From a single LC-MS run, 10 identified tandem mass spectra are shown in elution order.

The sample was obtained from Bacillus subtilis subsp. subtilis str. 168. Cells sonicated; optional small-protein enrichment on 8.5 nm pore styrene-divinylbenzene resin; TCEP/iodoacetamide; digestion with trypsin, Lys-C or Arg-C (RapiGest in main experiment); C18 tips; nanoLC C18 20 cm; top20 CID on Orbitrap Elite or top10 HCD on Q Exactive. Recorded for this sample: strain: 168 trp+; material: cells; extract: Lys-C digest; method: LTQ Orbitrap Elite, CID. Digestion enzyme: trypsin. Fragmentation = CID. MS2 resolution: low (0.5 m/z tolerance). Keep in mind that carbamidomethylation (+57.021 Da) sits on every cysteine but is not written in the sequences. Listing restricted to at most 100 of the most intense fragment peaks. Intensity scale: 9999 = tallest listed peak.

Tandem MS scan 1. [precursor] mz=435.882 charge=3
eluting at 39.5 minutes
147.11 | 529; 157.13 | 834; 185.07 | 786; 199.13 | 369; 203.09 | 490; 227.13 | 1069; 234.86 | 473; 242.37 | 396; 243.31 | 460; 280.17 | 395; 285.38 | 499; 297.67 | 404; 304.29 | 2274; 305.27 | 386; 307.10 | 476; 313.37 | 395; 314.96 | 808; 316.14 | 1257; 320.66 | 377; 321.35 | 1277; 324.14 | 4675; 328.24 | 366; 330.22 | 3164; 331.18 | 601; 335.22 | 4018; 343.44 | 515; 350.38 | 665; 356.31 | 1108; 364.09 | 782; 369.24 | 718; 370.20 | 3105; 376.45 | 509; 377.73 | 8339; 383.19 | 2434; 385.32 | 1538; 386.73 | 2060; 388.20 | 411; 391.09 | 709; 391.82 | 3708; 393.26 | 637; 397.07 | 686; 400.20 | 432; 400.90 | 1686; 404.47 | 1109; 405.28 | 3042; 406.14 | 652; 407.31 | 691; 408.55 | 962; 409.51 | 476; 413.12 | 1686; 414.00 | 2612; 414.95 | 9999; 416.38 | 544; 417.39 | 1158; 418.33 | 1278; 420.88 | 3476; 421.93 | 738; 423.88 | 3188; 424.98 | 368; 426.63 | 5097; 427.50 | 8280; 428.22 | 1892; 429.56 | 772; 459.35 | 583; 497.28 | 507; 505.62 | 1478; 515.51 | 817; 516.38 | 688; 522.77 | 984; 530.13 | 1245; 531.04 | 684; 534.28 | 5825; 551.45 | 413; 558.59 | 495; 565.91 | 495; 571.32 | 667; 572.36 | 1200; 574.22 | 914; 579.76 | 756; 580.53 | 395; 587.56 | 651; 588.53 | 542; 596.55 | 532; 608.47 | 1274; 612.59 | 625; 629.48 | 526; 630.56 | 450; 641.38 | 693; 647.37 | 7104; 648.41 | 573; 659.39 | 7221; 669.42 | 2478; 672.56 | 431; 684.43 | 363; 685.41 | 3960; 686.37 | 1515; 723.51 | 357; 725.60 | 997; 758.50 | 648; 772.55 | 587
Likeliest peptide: RFEPELEEEK (0.99)
Modifications: none | Molecular formula: C57H88N14O21 | Intensity explained: 25% | Protein's organism: Bacillus subtilis
Peak assignments:
m/z 659.39: b5
m/z 647.37: y5
m/z 534.28: y4
m/z 324.14: y5 2+
m/z 330.22: b5 2+
m/z 405.28: y3
m/z 304.29: b2
m/z 386.73: b6 2+
m/z 321.35: b5-H2O 2+
m/z 406.14: y3 isotope
m/z 772.55: b6
m/z 648.41: y5 isotope
m/z 147.11: y1

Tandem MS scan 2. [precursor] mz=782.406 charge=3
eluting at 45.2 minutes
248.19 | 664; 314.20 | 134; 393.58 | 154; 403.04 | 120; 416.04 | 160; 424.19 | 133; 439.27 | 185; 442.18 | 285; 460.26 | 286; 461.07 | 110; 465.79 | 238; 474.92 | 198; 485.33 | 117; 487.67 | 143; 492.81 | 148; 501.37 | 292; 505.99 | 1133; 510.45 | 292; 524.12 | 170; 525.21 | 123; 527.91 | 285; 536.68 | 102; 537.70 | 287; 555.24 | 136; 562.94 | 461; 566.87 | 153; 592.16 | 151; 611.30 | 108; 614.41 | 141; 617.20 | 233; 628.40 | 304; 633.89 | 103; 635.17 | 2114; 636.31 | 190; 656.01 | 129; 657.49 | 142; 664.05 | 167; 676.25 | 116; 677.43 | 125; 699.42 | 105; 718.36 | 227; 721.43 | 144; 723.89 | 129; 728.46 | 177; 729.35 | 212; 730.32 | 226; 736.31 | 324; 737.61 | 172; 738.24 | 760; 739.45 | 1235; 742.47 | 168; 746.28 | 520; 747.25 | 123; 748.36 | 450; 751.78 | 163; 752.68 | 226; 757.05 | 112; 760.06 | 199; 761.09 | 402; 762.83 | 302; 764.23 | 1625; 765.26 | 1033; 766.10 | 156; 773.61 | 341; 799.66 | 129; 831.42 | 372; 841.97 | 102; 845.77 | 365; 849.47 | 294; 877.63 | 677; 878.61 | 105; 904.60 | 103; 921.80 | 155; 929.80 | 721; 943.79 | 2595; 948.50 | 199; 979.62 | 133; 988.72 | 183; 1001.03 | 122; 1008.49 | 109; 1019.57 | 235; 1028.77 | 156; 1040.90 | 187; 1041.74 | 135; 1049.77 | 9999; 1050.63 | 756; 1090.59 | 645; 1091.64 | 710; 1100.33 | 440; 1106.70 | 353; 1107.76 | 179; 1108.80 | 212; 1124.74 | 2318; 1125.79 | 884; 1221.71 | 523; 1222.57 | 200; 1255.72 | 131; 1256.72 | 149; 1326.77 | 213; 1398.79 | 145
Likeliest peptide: AAARGGYTTVAAMPNTRPVPDTK (0.99)
Modifications: none | Molecular formula: C100H165N31O32S | Intensity explained: 49% | Protein's organism: Bacillus subtilis
Peak assignments:
m/z 1049.77: b21 2+
m/z 943.79: b19 2+
m/z 1124.74: y10
m/z 1125.79: y10 isotope
m/z 248.19: y2
m/z 1090.59: b12
m/z 1221.71: b13
m/z 562.94: y10 2+
m/z 748.36: b8
m/z 831.42: b9-H2O
m/z 1106.70: y10-H2O
m/z 628.40: y11 2+
m/z 849.47: b9
m/z 510.45: b11 2+
m/z 501.37: b11-H2O 2+
m/z 460.26: y4
m/z 442.18: y4-H2O
m/z 1019.57: b11
m/z 730.32: b8-H2O
m/z 1326.77: y12
m/z 1222.57: b13 isotope
m/z 1107.76: y10-H2O isotope
m/z 461.07: y4 isotope

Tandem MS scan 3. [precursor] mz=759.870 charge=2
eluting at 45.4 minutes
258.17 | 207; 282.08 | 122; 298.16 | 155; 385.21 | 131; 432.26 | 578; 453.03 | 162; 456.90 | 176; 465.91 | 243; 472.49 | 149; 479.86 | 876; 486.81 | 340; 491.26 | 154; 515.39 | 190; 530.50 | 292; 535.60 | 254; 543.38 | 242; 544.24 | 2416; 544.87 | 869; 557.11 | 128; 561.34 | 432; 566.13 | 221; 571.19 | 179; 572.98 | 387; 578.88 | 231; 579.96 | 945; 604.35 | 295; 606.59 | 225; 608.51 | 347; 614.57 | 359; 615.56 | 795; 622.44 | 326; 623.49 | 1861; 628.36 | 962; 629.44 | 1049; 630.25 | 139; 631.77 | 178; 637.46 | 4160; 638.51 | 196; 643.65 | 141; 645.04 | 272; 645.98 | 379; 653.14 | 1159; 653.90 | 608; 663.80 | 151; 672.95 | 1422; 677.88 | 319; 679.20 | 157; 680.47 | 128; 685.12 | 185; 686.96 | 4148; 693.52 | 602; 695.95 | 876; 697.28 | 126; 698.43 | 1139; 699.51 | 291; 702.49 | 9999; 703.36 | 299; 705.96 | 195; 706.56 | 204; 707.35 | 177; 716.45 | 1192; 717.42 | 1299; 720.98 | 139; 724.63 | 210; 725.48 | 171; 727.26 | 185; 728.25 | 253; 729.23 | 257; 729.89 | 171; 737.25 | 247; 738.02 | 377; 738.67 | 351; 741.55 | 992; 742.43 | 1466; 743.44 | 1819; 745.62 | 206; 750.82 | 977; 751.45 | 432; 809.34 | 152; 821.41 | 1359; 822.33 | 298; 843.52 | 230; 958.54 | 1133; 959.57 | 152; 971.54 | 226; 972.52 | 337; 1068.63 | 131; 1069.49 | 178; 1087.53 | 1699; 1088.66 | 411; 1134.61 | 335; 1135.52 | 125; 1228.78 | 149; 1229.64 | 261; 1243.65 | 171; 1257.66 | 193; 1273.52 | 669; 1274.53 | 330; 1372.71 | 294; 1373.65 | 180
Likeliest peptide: DLRYSGEHEWVK (0.99)
Modifications: none | Molecular formula: C68H99N19O21 | Intensity explained: 53% | Protein's organism: Bacillus subtilis
Peak assignments:
m/z 702.49: y11 2+
m/z 637.46: b10 2+
m/z 686.96: b11 2+
m/z 544.24: b9 2+ or y4-NH3
m/z 1087.53: b9
m/z 821.41: b7
m/z 698.43: y5
m/z 958.54: b8
m/z 750.82: prec-H2O 2+
m/z 628.36: b10-H2O 2+
m/z 479.86: b8 2+
m/z 1273.52: b10
m/z 432.26: y3
m/z 561.34: y4
m/z 1088.66: b9 isotope
m/z 645.98: y10 2+
m/z 1134.61: y9
m/z 1274.53: b10 isotope
m/z 822.33: b7 isotope
m/z 1372.71: b11
m/z 699.51: y5 isotope
m/z 543.38: y4-H2O
m/z 971.54: y8
m/z 1373.65: b11 isotope
m/z 959.57: b8 isotope
m/z 1135.52: y9 isotope

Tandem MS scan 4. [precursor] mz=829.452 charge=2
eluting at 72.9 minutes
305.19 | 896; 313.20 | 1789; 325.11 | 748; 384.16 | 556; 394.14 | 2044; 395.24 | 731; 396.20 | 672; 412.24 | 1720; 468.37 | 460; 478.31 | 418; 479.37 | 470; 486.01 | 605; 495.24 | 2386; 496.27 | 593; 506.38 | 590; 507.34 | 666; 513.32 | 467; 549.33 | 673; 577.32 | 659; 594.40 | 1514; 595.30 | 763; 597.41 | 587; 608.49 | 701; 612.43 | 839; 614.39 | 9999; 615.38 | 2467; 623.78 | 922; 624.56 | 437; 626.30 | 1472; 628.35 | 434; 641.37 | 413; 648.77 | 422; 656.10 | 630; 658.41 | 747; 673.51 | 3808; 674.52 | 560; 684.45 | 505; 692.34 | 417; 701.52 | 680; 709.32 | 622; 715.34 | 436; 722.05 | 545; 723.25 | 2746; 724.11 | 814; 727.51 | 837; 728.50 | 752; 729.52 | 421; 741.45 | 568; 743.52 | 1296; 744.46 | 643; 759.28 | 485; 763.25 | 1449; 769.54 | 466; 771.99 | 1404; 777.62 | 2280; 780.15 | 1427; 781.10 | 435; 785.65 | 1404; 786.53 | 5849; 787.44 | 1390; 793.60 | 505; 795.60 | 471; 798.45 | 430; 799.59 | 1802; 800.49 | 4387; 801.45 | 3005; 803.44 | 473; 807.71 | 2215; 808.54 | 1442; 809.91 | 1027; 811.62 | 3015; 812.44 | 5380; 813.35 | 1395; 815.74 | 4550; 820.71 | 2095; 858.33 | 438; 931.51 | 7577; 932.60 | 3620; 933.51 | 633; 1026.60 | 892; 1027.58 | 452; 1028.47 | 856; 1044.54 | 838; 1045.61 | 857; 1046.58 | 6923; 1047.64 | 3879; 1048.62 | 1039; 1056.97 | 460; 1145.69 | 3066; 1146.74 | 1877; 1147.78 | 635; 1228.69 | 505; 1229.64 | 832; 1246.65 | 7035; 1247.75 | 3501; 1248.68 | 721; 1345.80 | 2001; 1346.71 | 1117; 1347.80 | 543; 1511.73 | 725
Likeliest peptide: VNVVTVDMGEPRLTK (0.99)
Modifications: none | Molecular formula: C71H124N20O23S | Intensity explained: 57% | Protein's organism: Bacillus subtilis
Peak assignments:
m/z 614.39: y5
m/z 931.51: y8
m/z 1246.65: y11
m/z 1046.58: y9
m/z 800.49: y7
m/z 1047.64: y9 isotope
m/z 673.51: y12 2+
m/z 932.60: y8 isotope
m/z 1247.75: y11 isotope
m/z 1145.69: y10
m/z 723.25: y13 2+
m/z 615.38: y5 isotope
m/z 495.24: b5-H2O
m/z 820.71: prec-H2O 2+
m/z 394.14: b4-H2O
m/z 1345.80: y12
m/z 1146.74: y10 isotope
m/z 313.20: b3
m/z 412.24: b4
m/z 594.40: b6-H2O
m/z 780.15: y14 2+
m/z 743.52: y6
m/z 1346.71: y12 isotope
m/z 623.78: y11 2+
m/z 1026.60: b10-H2O
m/z 1028.47: y9-H2O
m/z 612.43: b6
m/z 1044.54: b10
m/z 727.51: b7
m/z 1229.64: y11-NH3
m/z 1511.73: b14
m/z 744.46: y6 isotope
m/z 709.32: b7-H2O
m/z 597.41: y5-NH3
m/z 1228.69: y11-H2O
m/z 513.32: b5
m/z 858.33: b8

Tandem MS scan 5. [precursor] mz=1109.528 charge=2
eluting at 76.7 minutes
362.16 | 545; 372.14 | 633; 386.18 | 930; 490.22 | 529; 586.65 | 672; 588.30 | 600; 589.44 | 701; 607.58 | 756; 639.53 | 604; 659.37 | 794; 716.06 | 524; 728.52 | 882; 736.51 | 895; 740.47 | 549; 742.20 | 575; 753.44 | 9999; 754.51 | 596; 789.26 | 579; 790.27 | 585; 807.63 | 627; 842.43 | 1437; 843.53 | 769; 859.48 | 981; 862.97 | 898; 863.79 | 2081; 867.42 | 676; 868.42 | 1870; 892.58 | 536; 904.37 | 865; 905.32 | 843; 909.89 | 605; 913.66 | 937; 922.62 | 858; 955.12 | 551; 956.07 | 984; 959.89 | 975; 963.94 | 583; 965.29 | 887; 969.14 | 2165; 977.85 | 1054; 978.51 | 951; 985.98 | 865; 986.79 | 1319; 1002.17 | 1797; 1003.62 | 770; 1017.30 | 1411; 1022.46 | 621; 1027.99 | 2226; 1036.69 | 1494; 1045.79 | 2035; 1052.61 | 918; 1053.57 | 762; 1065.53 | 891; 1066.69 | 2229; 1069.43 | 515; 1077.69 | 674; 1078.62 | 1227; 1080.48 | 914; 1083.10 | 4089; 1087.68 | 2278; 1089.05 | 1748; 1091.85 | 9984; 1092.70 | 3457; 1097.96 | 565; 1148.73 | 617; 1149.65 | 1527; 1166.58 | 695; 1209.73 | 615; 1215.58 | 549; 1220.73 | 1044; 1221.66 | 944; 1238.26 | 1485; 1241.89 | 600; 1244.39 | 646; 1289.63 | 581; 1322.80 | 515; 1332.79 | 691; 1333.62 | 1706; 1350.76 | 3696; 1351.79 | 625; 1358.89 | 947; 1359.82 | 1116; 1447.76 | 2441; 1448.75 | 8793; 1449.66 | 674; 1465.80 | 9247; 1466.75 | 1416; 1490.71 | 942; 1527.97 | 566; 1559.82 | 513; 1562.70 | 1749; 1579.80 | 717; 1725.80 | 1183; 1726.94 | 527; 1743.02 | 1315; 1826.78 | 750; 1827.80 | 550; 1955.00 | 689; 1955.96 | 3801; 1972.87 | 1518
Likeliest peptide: QSGLGREMGSYALDNYTEVK (0.99)
Modifications: none | Molecular formula: C94H148N26O34S | Intensity explained: 54% | Protein's organism: Bacillus subtilis
Peak assignments:
m/z 753.44: y6
m/z 1465.80: b14
m/z 1448.75: b14-NH3
m/z 1955.96: b18-NH3
m/z 1350.76: b13
m/z 1447.76: b14-H2O
m/z 1045.79: y19 2+
m/z 868.42: y7
m/z 1002.17: y18 2+
m/z 1562.70: b15-NH3
m/z 1333.62: b13-NH3
m/z 1149.65: b11-NH3
m/z 1972.87: b18
m/z 1036.69: b19 2+ or y19-H2O 2+
m/z 842.43: b8-NH3
m/z 1466.75: b14 isotope
m/z 1743.02: b16
m/z 1725.80: b16-NH3
m/z 1359.82: y12
m/z 1220.73: b12-NH3
m/z 859.48: b8
m/z 1221.66: b12-NH3 isotope
m/z 1490.71: y13
m/z 386.18: b4
m/z 1052.61: y9
m/z 728.52: b7
m/z 922.62: b17 2+
m/z 1003.62: b10
m/z 843.53: b8-NH3 isotope
m/z 1053.57: y9 isotope
m/z 1826.78: b17-NH3
m/z 1579.80: b15
m/z 1166.58: b11
m/z 1332.79: b13-H2O
m/z 1955.00: b18-H2O
m/z 1449.66: b14-NH3 isotope
m/z 1351.79: b13 isotope
m/z 1148.73: b11-H2O
m/z 639.53: y5
m/z 754.51: y6 isotope
m/z 1827.80: b17-NH3 isotope
m/z 1215.58: y10
m/z 1726.94: b16-NH3 isotope
m/z 1322.80: a13

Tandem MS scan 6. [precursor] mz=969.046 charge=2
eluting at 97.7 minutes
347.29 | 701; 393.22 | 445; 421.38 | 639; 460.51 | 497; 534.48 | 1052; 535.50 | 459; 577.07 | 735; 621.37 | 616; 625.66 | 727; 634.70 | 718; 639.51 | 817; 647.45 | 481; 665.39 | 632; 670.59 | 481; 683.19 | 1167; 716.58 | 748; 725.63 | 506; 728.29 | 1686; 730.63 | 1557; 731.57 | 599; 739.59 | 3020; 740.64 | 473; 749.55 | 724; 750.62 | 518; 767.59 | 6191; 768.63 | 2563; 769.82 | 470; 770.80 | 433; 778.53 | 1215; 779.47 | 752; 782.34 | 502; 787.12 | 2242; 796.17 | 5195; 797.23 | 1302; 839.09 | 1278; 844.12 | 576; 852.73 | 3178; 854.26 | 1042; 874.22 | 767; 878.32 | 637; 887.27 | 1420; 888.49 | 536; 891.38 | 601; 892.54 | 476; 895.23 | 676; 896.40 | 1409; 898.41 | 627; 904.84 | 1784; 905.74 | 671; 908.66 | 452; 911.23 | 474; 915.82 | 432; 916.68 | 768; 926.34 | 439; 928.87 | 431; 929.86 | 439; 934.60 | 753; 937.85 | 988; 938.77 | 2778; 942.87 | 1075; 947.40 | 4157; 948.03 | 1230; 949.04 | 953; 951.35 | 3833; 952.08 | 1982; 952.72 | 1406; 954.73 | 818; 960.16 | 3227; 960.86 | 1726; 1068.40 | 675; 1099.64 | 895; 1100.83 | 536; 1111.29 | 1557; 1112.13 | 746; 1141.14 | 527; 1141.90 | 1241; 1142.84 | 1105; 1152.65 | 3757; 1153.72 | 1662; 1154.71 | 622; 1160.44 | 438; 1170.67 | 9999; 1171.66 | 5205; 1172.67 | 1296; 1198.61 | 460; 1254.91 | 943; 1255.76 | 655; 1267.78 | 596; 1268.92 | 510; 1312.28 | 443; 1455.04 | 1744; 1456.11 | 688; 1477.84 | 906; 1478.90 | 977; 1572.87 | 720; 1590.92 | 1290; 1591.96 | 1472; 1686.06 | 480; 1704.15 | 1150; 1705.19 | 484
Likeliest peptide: ETHDTVIRFAPPLIISK (0.99)
Modifications: none | Molecular formula: C89H145N23O25 | Intensity explained: 56% | Protein's organism: Bacillus subtilis
Peak assignments:
m/z 1170.67: b10
m/z 767.59: y7
m/z 1171.66: b10 isotope
m/z 796.17: b14 2+ or b7
m/z 1152.65: b10-H2O
m/z 960.16: prec-H2O 2+
m/z 852.73: b15 2+
m/z 739.59: b13 2+
m/z 768.63: y7 isotope
m/z 904.84: y16 2+
m/z 1455.04: y13
m/z 728.29: y13 2+
m/z 1591.96: b14 isotope
m/z 952.72: b8
m/z 1590.92: b14
m/z 1141.90: y10
m/z 778.53: b7-H2O
m/z 683.19: b6 or b12 2+
m/z 1704.15: b15
m/z 1142.84: y10 isotope
m/z 854.26: y15 2+
m/z 1478.90: b13 isotope
m/z 1254.91: y11
m/z 1477.84: b13
m/z 1099.64: b9
m/z 934.60: b8-H2O
m/z 779.47: b7-H2O isotope
m/z 749.55: y7-H2O
m/z 1572.87: b14-H2O
m/z 347.29: y3
m/z 1456.11: y13 isotope
m/z 1255.76: y11 isotope
m/z 665.39: b6-H2O
m/z 1267.78: b11
m/z 1100.83: b9 isotope
m/z 1268.92: b11 isotope
m/z 460.51: y4
m/z 1705.19: b15 isotope
m/z 670.59: y6
m/z 1686.06: b15-H2O

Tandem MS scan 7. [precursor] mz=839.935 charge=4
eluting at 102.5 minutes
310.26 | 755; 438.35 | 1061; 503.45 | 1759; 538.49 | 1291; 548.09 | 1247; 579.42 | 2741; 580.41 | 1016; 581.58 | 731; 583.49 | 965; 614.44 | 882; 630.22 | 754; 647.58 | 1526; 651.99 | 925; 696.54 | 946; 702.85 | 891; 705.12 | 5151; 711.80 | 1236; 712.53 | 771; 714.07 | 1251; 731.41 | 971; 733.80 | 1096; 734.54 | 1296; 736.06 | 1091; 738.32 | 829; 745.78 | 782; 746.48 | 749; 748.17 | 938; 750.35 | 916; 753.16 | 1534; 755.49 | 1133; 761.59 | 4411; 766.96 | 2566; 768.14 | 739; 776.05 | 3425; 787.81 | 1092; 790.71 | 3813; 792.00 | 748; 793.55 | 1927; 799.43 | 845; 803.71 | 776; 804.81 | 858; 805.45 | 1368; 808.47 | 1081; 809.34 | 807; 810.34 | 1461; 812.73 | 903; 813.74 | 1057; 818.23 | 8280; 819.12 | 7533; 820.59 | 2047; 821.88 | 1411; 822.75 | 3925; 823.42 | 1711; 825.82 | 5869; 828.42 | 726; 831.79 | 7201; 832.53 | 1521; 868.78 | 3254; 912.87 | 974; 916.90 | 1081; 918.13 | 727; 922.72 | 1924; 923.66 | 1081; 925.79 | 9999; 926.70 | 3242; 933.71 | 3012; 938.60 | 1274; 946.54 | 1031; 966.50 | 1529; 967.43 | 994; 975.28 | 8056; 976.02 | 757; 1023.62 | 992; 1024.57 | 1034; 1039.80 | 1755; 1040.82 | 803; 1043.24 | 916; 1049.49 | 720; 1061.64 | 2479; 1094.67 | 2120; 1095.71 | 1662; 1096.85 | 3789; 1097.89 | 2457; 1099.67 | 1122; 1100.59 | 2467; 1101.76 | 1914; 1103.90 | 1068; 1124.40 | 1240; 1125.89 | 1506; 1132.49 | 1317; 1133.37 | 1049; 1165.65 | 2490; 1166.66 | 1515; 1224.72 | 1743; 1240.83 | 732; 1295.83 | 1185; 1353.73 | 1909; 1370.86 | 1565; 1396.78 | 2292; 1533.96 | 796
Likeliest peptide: [Gln->pyro-Glu]-QESPRLVETAANEVNGVILVDHNERQQSIK (0.90)
Modifications: cyclisation to pyroglutamate on the N-terminus | Molecular formula: C142H234N44O50 | Intensity explained: 31% | Protein's organism: Bacillus subtilis
Peak assignments:
m/z 925.79: y16 2+
m/z 975.28: y17 2+
m/z 705.12: b13 2+
m/z 790.71: y13 2+
m/z 1096.85: y19 2+
m/z 868.78: y15 2+
m/z 1165.65: b11
m/z 1094.67: b10
m/z 793.55: b7
m/z 922.72: b8
m/z 1353.73: y11
m/z 1039.80: y18 2+ or y28 3+
m/z 1095.71: b10 isotope
m/z 1166.66: b11 isotope
m/z 1132.49: y20 2+
m/z 548.09: b10 2+
m/z 755.49: y20 3+
m/z 923.66: b8 isotope
m/z 1023.62: b9
m/z 583.49: b11 2+
m/z 1043.24: b20-H2O 2+
m/z 812.73: y22 3+
m/z 310.26: b3-H2O

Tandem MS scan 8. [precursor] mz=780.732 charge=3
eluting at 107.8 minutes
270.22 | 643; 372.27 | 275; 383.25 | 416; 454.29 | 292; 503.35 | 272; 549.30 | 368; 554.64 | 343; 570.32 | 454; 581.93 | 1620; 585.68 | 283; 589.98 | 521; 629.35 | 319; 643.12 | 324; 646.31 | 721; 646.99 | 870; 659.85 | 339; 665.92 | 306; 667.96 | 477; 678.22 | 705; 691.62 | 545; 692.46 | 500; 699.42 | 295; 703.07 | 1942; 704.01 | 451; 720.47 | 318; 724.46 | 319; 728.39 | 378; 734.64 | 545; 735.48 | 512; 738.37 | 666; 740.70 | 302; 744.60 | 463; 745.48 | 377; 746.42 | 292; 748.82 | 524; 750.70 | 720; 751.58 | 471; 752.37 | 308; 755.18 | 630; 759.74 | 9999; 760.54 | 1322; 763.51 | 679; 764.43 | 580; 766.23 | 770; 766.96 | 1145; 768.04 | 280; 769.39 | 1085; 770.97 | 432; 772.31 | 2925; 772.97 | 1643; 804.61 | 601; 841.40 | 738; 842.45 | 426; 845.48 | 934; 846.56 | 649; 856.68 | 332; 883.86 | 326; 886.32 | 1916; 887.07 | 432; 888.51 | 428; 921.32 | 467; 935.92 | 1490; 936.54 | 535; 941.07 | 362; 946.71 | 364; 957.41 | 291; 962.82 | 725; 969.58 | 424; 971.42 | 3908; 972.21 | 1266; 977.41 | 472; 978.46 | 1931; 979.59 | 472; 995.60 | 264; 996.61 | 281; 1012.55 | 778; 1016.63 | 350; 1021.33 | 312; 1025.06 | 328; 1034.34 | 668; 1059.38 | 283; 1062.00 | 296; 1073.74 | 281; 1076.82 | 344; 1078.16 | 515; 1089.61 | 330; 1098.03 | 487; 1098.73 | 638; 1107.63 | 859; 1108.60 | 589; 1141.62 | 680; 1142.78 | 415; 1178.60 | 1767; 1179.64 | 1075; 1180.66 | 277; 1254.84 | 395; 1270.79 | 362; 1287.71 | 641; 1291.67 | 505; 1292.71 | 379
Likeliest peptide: GENVAVYNYTRDLTDQLIQK (0.95)
Modifications: none | Molecular formula: C102H162N28O35 | Intensity explained: 13% | Protein's organism: Bacillus subtilis
Peak assignments:
m/z 971.42: y16 2+
m/z 886.32: y14 2+
m/z 935.92: y15 2+
m/z 845.48: y7
m/z 846.56: y7 isotope
m/z 570.32: b6
m/z 629.35: y5

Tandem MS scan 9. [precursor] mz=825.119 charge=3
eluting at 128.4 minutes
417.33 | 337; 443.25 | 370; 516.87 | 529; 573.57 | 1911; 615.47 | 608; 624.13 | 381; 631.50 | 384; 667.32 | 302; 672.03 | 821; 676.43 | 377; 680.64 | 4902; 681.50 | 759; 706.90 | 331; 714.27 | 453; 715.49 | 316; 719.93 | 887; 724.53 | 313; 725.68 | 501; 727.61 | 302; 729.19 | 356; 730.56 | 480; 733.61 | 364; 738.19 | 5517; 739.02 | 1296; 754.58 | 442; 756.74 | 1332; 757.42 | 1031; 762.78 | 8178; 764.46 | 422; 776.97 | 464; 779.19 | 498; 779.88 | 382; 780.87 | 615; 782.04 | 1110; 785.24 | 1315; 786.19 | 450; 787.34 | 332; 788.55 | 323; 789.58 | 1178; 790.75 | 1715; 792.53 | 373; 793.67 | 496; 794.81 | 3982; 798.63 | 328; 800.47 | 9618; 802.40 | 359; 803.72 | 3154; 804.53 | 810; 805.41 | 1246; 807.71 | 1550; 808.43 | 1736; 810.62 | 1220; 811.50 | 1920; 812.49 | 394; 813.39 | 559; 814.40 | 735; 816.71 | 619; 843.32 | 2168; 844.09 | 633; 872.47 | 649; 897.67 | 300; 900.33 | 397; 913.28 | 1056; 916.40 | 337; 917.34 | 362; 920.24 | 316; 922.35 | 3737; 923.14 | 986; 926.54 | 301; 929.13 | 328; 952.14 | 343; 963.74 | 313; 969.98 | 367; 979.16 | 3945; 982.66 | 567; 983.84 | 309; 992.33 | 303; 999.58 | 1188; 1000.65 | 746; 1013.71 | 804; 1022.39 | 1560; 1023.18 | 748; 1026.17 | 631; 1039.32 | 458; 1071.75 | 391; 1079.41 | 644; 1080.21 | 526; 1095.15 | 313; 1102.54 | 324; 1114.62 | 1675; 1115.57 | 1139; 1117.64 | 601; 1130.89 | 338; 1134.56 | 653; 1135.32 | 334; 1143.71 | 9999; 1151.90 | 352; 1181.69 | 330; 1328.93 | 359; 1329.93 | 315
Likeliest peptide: FLRSGDKIDITIDPIGTLSNQIG (0.90)
Modifications: none | Molecular formula: C109H181N29O36 | Intensity explained: 41% | Protein's organism: Bacillus subtilis
Peak assignments:
m/z 800.47: b22 3+
m/z 762.78: b21 3+
m/z 738.19: b13 2+
m/z 680.64: b12 2+
m/z 922.35: b17 2+
m/z 843.32: b15 2+
m/z 573.57: b10 2+
m/z 1114.62: y11
m/z 1022.39: b19 2+
m/z 999.58: y10
m/z 789.58: y8
m/z 1115.57: y11 isotope
m/z 913.28: b17-H2O 2+
m/z 719.93: b20 3+
m/z 1000.65: y10 isotope
m/z 631.50: y6
m/z 676.43: b6
m/z 417.33: b3

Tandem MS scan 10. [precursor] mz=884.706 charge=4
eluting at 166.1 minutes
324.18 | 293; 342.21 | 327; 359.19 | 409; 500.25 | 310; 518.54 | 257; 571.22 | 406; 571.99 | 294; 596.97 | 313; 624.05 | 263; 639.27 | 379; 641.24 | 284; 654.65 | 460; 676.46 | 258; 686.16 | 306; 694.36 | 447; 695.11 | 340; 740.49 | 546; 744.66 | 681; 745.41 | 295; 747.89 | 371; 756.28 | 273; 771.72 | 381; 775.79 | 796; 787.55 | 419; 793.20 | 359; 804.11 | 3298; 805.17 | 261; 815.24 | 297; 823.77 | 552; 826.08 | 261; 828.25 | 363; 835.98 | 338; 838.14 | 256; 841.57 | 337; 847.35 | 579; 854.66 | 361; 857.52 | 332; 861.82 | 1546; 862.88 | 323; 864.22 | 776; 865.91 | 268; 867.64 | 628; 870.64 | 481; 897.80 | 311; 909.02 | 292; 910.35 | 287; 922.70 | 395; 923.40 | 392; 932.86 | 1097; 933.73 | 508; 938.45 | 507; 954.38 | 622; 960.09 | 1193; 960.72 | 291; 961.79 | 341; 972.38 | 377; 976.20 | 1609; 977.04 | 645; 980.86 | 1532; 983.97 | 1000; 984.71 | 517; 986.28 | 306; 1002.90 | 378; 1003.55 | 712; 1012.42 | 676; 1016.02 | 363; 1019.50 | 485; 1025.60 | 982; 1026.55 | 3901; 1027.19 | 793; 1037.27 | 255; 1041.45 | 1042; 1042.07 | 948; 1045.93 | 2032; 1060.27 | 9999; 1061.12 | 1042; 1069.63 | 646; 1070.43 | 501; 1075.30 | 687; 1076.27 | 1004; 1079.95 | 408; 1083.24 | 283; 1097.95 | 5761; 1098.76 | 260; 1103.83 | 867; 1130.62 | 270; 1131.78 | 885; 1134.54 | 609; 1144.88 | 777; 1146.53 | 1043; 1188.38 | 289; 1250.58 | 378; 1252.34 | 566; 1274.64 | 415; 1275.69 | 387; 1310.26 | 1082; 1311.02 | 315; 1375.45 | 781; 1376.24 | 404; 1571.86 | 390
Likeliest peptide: NMITGAAQMDGAILVVSAADGPMPQTREHILLSK (0.99)
Modifications: none | Molecular formula: C151H255N43O48S3 | Intensity explained: 44% | Protein's organism: Bacillus subtilis
Peak assignments:
m/z 1060.27: y31 3+
m/z 1097.95: y32 3+
m/z 1026.55: y30 3+ or b30 3+
m/z 804.11: y14 2+
m/z 976.20: y18 2+
m/z 861.82: y15 2+
m/z 960.09: y27 3+
m/z 932.86: y17 2+
m/z 983.97: y28 3+
m/z 1025.60: y19 2+
m/z 1131.78: y21 2+
m/z 1252.34: y24 2+
m/z 1274.64: b13
m/z 359.19: b3
m/z 1275.69: b13 isotope
m/z 500.25: b5-NH3